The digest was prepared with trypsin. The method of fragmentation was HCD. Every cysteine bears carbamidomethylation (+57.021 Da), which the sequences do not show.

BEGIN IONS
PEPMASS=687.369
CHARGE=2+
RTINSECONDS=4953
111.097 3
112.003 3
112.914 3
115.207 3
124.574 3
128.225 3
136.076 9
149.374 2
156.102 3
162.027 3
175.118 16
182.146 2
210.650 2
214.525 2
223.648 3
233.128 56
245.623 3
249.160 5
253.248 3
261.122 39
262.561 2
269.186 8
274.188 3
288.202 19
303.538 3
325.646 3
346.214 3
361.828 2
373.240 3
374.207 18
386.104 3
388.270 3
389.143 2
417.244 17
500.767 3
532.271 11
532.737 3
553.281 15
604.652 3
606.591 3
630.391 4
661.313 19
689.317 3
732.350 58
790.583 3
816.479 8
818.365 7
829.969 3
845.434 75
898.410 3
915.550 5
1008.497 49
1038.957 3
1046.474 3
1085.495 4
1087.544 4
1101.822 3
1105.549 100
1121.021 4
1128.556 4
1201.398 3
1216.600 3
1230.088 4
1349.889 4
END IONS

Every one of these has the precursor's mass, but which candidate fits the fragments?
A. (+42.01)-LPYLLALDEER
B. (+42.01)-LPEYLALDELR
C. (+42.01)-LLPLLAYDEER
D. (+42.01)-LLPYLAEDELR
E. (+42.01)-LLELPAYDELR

D, namely (+42.01)-LLPYLAEDELR.

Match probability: 0.99
Annotation: 175.12 = y1, 288.20 = y2, 417.24 = y3, 532.27 = y4, 661.31 = y5, 732.35 = y6, 845.43 = y7, 1008.50 = y8, 1105.55 = y9, 553.28 = y9^2+, 156.10 = b1, 269.19 = b2, 1087.54 = y9-18, 233.13 = int(PY-28), 261.12 = int(PY), 374.21 = int(LPY), 689.32 = int(PYLAED), 136.08 = imm(Y)